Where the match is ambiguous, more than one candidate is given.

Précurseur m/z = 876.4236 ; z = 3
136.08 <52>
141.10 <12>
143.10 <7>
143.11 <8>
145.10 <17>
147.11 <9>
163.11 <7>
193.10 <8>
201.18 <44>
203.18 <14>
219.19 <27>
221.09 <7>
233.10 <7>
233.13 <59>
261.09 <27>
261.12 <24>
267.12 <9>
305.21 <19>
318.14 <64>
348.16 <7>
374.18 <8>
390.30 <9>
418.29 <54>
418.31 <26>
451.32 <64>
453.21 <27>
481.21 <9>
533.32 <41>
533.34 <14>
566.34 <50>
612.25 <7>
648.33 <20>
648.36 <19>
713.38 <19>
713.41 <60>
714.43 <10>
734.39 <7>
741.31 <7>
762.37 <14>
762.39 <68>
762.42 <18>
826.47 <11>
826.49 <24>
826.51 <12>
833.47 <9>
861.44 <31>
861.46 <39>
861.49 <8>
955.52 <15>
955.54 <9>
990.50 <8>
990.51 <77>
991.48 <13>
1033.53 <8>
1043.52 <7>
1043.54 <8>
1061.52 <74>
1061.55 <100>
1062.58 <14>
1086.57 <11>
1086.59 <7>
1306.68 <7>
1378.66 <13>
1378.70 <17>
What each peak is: immonium Y at 136.08, internal-YG-CO at 193.10, internal-YG at 221.09, internal-ME-CO at 233.10, internal-PY-CO at 233.13, internal-ME at 261.09, internal-PY at 261.12, tag ion at 305.21, internal-PYG at 318.14, internal-MEL at 374.18, a1 at 390.30, b1 at 418.29, y1 at 451.32, internal-PYGY at 481.21, b2 at 533.32, y2 at 566.34, internal-PYGYM at 612.25, b3 at 648.36, y3 at 713.41, y3 M+1 at 714.43, a4 at 734.39, b4 at 762.39, y4 at 826.49, a5 at 833.47, b5 at 861.46, y5 at 955.54, y14^2 at 990.50, b6 at 990.51, b7-H2O at 1043.52, b7 at 1061.55, y6 at 1086.59, y8 at 1306.68, b10 at 1378.66
Suggested sequence: [+304.2054]-IN[+0.9840]DNVEAPYGYMELFDK[+304.2054] (near certain, 98%)
Elemental formula: C105[13C]14H179N25[15N]2O37S; Error: -22.7 ppm; Bond coverage: 15 of 16; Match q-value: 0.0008; Measured neutral mass: 2626.249 Da

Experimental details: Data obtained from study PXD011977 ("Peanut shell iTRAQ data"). Organism of origin: Arachis hypogaea. The sample: run type: fraction series; material: shell; extract: high-pH reversed-phase peptide fraction; itraq channels: mixed treatment conditions. Digestion: trypsin. MS/MS acquired on TripleTOF 5600.